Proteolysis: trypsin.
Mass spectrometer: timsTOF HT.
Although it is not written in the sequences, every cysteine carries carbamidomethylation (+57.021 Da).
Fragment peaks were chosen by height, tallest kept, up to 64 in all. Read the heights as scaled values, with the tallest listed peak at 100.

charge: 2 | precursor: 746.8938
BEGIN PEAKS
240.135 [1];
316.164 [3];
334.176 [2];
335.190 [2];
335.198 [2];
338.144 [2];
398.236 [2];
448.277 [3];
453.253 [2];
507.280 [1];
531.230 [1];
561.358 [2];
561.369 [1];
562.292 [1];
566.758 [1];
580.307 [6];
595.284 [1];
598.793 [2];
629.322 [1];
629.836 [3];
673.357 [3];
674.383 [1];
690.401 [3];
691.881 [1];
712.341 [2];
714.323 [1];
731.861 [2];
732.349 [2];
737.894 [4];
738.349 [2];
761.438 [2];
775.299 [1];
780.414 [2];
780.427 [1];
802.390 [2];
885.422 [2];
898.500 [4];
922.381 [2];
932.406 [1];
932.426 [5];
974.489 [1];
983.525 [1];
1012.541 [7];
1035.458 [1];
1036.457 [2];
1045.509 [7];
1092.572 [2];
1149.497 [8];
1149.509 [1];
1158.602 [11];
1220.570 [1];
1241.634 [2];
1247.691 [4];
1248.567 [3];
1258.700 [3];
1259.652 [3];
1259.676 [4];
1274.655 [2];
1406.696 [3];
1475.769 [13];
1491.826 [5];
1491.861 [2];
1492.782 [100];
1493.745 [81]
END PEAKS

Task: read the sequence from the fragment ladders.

The precursor ion (m/z 746.8938, charge 2+) has a neutral mass of 1491.773 Da.

y series, C-terminal end first, starting from the mass of water plus a proton (19.018):
y ion 335.190: +316.172 = an unassigned stretch
y ion 448.277: +113.087 = L/I
y ion 561.358: +113.081 = L/I
y ion 690.401: +129.043 = E
y ion 761.438: +71.037 = A
y ion 898.500: +137.062 = H
y ion 1012.541: +114.041 = N
Gap between the last y ion and the whole peptide (MH+): 480.24 = an unassigned stretch

Reading the b ions from the N-terminus, with a proton (1.007) as the start:
b ion 334.176: +333.169 = an unassigned stretch
b ion 595.284: +261.108 = a gap that may be F + N (this step gives no order)
b ion 732.349: +137.065 = H
b ion 932.426: +200.077 = a gap that may be A + E (this step gives no order)
b ion 1045.509: +113.083 = L/I
b ion 1158.602: +113.093 = L/I
b ion 1259.652: +101.050 = T
Step from the last b ion to MH+ less water: 215.12 = a gap that may be K + S (this step gives no order)

Across the two ladders, b 334.176 to the complement of y 1012.541: 147.07 = F

Together the steps give (333.169 Da)FNHAELLT(215.12 Da), with each open stretch written as its mass. I and L are not distinguished.

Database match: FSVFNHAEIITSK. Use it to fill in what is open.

- FSV: calculated 333.169, observed 333.169
- SK: calculated 215.127, observed 215.12
Total: 1491.772 Da calculated, 1491.773 Da from the precursor.

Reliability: 99%
Annotation: 335.190 -> y3, 448.277 -> y4, 561.358 -> y5, 690.401 -> y6, 761.438 -> y7, 898.500 -> y8, 1012.541 -> y9, 580.307 -> y10++, 629.836 -> y11++, 673.357 -> y12++, 334.176 -> b3, 595.284 -> b5, 732.349 -> b6, 932.426 -> b8, 1045.509 -> b9, 1158.602 -> b10, 1259.652 -> b11, 316.164 -> b3-H2O, 1241.634 -> b11-H2O, 737.894 -> precursor-H2O++, 1492.782 -> precursor, 338.144 -> internal-HAE